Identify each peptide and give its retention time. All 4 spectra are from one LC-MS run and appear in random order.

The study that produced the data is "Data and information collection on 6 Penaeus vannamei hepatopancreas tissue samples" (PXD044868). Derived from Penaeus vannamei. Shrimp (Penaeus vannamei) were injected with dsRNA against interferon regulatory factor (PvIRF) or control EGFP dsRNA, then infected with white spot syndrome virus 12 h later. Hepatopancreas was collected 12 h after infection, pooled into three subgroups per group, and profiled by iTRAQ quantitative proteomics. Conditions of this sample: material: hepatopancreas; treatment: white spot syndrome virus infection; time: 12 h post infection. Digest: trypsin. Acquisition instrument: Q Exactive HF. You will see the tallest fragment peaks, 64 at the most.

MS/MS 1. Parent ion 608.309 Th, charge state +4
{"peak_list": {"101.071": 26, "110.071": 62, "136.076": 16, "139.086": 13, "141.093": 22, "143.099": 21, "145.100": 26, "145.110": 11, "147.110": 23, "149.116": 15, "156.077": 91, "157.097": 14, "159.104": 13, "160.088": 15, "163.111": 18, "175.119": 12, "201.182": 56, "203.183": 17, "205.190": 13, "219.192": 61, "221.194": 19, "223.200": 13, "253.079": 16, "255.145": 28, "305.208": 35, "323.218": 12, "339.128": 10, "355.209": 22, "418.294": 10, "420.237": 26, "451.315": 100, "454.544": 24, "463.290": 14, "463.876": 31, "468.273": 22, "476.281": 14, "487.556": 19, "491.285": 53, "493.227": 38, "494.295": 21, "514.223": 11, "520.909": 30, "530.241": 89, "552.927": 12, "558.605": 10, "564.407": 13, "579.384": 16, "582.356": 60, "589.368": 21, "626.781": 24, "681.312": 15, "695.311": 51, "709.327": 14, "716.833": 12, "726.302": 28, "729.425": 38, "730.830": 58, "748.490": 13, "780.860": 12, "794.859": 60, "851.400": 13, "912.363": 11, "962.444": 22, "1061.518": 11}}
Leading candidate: [iTRAQ8plex]-DSSDEEREHAQIFMK[iTRAQ8plex] (confidence 99%)
Fragment ions: imm(Q) at 101.071 | imm(H) at 110.071 | b1 at 420.237 | y1 at 451.315 | b9³⁺ at 463.876 | b10³⁺ at 487.556 | b11³⁺ at 530.241 | y2 at 582.356 | b8²⁺ at 626.781 | b9²⁺ at 695.311 | b4 at 709.327 | y3 at 729.425 | b10²⁺ at 730.830 | b11²⁺ at 794.859 | b12²⁺ at 851.400
RT (min): 30.1

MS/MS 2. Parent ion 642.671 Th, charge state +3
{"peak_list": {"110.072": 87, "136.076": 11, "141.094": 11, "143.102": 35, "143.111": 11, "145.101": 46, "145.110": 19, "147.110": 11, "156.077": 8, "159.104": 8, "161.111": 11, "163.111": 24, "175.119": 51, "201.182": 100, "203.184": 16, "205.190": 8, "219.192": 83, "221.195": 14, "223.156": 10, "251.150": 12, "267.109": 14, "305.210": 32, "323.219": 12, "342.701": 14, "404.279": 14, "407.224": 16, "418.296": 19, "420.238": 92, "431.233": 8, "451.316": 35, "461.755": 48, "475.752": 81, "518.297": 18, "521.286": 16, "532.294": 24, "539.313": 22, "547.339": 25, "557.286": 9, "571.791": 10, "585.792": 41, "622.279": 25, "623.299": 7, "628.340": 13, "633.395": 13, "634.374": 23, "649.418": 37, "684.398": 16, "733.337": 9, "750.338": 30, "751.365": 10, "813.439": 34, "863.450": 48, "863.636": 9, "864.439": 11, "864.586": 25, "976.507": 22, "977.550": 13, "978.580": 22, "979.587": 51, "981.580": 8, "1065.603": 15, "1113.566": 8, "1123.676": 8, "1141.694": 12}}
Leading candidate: [iTRAQ8plex]-IEHEHLLQSSSADR (confidence 99%)
Fragment ions: imm(H) at 110.072 | y1 at 175.119 | b3²⁺ at 342.701 | b4²⁺ at 407.224 | b1 at 418.296 | b5²⁺ at 475.752 | b6²⁺ at 532.294 | b2 at 547.339 | y10²⁺ at 557.286 | y6 at 622.279 | b3 at 684.398 | y7 at 750.338 | b4 at 813.439 | y9 at 976.507 | y10 at 1113.566
RT (min): 25.1

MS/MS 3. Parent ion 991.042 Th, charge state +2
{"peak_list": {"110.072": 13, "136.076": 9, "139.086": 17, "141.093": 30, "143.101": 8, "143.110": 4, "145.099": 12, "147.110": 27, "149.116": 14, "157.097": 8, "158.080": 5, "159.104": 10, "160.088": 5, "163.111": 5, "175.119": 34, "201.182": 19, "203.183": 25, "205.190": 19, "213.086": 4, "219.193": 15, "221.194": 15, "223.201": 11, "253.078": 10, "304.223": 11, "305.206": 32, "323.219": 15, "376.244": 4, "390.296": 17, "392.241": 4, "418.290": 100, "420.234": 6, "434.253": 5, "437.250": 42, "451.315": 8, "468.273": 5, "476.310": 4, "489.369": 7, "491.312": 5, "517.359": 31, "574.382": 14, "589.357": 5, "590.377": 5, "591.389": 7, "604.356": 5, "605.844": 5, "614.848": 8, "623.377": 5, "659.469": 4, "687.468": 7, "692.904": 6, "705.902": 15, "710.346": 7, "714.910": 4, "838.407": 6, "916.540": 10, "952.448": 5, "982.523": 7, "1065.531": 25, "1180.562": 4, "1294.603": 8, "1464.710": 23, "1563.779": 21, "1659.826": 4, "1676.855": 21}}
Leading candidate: [iTRAQ8plex]-LVGLNDLNQGTDYVR (confidence 99%)
Fragment ions: imm(Y) at 136.076 | internal-VG at 157.097 | y1 at 175.119 | a1 at 390.296 | b1 at 418.290 | y3 at 437.250 | a2 at 489.369 | b2 at 517.359 | b3 at 574.382 | b4 at 687.468 | y6 at 710.346 | y7 at 838.407 | b6 at 916.540 | y8 at 952.448 | p-NH3²⁺ at 982.523 | y9 at 1065.531 | y10 at 1180.562 | y11 at 1294.603 | y13 at 1464.710 | y14 at 1563.779
RT (min): 46.1

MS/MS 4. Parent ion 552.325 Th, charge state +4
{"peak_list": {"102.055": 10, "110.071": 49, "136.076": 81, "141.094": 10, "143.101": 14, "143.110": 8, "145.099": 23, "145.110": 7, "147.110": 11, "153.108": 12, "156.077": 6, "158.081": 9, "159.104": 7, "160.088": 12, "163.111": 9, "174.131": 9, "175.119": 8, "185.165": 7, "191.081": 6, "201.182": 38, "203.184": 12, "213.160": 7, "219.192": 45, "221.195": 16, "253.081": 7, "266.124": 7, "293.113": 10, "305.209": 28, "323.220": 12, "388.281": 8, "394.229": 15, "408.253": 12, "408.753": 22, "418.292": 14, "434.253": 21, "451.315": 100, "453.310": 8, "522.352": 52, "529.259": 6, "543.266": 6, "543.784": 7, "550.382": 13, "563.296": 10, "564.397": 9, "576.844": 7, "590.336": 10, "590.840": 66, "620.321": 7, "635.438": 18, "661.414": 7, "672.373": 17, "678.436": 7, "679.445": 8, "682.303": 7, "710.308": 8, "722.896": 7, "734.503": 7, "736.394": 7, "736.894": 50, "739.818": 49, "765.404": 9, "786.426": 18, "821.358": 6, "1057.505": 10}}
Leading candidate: [iTRAQ8plex]-EEGQK[iTRAQ8plex]YEVIAK[iTRAQ8plex] (confidence 99%)
Fragment ions: imm(E) at 102.055 | imm(Y) at 136.076 | internal-VI-CO at 185.165 | internal-VI at 213.160 | internal-YE at 293.113 | whole tag at 305.209 | b1 at 434.253 | y1 at 451.315 | y2 at 522.352 | b2 at 563.296 | b5²⁺ at 590.840 | b3 at 620.321 | y3 at 635.438 | b6²⁺ at 672.373 | y4 at 734.503 | b7²⁺ at 736.894 | b8²⁺ at 786.426
RT (min): 29.7